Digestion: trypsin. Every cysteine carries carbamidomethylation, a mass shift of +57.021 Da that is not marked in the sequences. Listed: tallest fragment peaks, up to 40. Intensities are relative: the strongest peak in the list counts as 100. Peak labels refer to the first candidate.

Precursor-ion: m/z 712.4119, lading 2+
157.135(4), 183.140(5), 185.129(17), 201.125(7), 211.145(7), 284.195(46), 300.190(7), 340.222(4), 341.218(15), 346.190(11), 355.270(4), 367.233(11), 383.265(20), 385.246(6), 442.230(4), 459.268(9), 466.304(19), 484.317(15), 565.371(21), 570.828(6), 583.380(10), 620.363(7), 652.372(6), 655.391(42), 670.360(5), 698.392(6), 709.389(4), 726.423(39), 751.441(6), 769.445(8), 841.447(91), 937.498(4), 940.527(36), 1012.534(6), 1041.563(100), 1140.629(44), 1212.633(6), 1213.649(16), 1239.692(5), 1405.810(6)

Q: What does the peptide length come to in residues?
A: 14 amino acid residues.

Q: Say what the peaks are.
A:
mz,ion
157.14,a(2)
185.13,b(2)
201.13,int(VT)
284.20,b(3)
300.19,int(VVT)
346.19,y(3)
355.27,a(4)
367.23,int(PVLG)
383.27,b(4)
442.23,y(4)-NH3
459.27,y(4)
466.30,b(5)-H2O
484.32,b(5)
565.37,b(6)-H2O
570.83,y(11)++
583.38,b(6)
620.36,y(12)++
655.39,y(6)
698.39,b(7)
709.39,y(7)-NH3
726.42,y(7)
751.44,b(8)-H2O
769.45,b(8)
841.45,y(8)
940.53,y(9)
1041.56,y(10)
1140.63,y(11)
1239.69,y(12)

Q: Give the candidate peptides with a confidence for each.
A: ALVVTVDAPVLGNR
How sure: secure

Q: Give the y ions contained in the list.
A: y3, y4, y6, y7, y8, y9, y10, y11 and y12.

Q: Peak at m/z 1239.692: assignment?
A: m/z 1239.692 represents y(12), namely the last 12 residues (VVTVDAPVLGNR), charge 1+.

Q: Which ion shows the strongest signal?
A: m/z 1041.563 represents y(10), namely the last 10 residues (TVDAPVLGNR), charge 1+.